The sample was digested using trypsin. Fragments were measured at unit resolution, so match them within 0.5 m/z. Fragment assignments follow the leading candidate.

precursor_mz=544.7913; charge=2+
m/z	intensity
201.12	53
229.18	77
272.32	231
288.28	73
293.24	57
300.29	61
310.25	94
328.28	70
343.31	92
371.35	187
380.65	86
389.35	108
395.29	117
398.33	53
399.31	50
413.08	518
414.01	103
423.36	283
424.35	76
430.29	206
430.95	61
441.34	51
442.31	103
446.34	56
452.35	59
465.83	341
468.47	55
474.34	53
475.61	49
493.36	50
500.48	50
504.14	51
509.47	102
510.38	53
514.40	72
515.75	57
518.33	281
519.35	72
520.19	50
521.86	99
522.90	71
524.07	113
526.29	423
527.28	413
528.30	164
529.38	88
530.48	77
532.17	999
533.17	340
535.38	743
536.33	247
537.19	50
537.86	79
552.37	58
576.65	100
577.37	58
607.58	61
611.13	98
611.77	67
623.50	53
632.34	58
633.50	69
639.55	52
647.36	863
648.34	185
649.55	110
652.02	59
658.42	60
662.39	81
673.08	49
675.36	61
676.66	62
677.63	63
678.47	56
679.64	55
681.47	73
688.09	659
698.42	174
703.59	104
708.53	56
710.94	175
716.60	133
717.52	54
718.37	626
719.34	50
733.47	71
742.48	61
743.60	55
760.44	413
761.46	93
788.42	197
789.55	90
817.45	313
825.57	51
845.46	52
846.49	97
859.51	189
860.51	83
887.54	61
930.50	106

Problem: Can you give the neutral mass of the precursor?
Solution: 1087.568 Da, i.e. (m/z − 1.00728) × 2.

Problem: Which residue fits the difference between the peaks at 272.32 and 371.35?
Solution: The residue mass of valine (V) is 99.07, which matches the gap of 99.03.

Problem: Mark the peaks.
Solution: 647.36 (y5+), 718.37 (y6+), 817.45 (y7+), 930.50 (y8+), 465.83 (y8++), 272.32 (b3+), 371.35 (b4+), 442.31 (b5+), 742.48 (b7+), 343.31 (a4+), 535.38 (parent-H2O++), 648.34 (y5+ iso1), 719.34 (y6+ iso1)

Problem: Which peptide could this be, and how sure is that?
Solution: SALVANWAEK
Match confidence: 0.99
Also possible: none found

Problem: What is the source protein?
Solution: FBA domain-containing protein (A0A8W8M235), residues 1529 to 1538 (shared; other genes: 2).

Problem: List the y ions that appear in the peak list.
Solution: y5, y6, y7 and y8.

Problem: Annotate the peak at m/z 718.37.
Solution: m/z 718.37 is assigned as y6+, that is, the last 6 residues (ANWAEK), charge 1+.

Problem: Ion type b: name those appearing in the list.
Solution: b3, b4, b5 and b7.